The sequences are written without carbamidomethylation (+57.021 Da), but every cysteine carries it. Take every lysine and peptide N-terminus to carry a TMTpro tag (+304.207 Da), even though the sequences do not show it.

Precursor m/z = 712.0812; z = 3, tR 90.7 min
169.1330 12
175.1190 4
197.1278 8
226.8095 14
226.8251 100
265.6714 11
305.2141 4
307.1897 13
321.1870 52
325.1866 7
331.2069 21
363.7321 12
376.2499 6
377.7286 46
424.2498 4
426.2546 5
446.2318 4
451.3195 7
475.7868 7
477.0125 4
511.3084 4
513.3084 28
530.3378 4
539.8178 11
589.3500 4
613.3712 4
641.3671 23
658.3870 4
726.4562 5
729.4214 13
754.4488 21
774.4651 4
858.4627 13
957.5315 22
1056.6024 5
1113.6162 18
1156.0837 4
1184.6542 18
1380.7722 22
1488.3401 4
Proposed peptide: AHQLPVAGVVEAVIDGVR
Chance of being right: 99%
Elemental formula: C89[13C]7H161N25[15N]2O27
Calculated mass: 2133.2231 Da
Explained intensity: 69%
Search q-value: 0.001
Neutral mass: 2133.222 Da
Termini: one end was not made by the enzyme
Fragment ions: 169.1330: PV-28 internal; 175.1190: y1; 197.1278: PV internal; 305.2141: intact tag; 321.1870: b3^2+; 325.1866: PVAG internal; 331.2069: y3; 376.2499: b1; 377.7286: b4^2+; 424.2498: PVAGV internal; 426.2546: b5^2+; 446.2318: y4; 475.7868: b6^2+; 511.3084: b7^2+; 513.3084: b2; 539.8178: b8^2+; 589.3500: b9^2+; 613.3712: a3; 641.3671: b3; 658.3870: y6; 726.4562: a4; 729.4214: y7; 754.4488: b4; 858.4627: y8; 957.5315: y9; 1056.6024: y10; 1113.6162: y11; 1184.6542: y12; 1380.7722: y14

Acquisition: The peptides result from digestion with trypsin. Analysis was carried out on Orbitrap Fusion Lumos.